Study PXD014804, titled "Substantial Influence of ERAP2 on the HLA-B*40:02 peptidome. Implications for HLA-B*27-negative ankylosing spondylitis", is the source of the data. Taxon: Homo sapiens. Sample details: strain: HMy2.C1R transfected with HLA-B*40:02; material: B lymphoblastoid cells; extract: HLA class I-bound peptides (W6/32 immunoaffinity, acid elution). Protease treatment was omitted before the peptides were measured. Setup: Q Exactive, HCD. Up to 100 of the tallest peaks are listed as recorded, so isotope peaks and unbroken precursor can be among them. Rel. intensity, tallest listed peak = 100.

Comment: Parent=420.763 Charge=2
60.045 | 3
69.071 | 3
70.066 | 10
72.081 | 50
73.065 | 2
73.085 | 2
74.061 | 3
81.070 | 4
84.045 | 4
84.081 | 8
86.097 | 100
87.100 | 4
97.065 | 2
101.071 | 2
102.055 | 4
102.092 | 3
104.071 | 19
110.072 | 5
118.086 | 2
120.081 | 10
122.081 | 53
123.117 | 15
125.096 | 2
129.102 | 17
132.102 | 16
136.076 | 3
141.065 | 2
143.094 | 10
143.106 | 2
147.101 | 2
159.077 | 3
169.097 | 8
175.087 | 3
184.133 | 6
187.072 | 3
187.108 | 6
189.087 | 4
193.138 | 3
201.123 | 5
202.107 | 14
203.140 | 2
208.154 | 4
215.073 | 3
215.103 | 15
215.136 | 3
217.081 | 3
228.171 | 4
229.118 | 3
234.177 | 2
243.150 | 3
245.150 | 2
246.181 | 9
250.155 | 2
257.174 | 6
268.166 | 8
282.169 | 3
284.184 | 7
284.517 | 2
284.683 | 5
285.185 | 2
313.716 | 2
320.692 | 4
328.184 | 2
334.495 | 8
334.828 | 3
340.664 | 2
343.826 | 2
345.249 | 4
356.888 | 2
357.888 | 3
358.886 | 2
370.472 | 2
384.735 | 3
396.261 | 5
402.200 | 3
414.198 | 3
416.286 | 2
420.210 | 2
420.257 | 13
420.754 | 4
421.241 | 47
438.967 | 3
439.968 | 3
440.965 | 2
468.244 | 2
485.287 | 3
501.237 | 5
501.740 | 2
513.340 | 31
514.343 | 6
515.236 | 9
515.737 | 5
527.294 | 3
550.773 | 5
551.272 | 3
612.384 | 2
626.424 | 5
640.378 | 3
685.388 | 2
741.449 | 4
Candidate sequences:
#1 VDIPAVKV 0.99
Modifications: none
Explained intensity: 40%
Source protein: DNA-directed RNA polymerase III subunit RPC4 (POLR3D, P05423)
Residues: 212-219
Species: Homo sapiens
Neutral mass: 839.511 Da
Order not fixed by the main ion series: none
Peak annotations: imm(P) 70.066; imm(V) 72.081; imm(V) iso1 73.085; imm(K-NH3) 84.081; imm(L/I) 86.097; imm(L/I) iso1 87.100; y1 118.086; a2 187.108; b2 215.103; y2-H2O 228.171; y2 246.181; y5²⁺ 257.174; int PAV 268.166; y6²⁺ 313.716; b3 328.184; y3 345.249; int PAVK 396.261; y4 416.286; y5 513.340; y5 iso1 514.343; y6 626.424; y7 741.449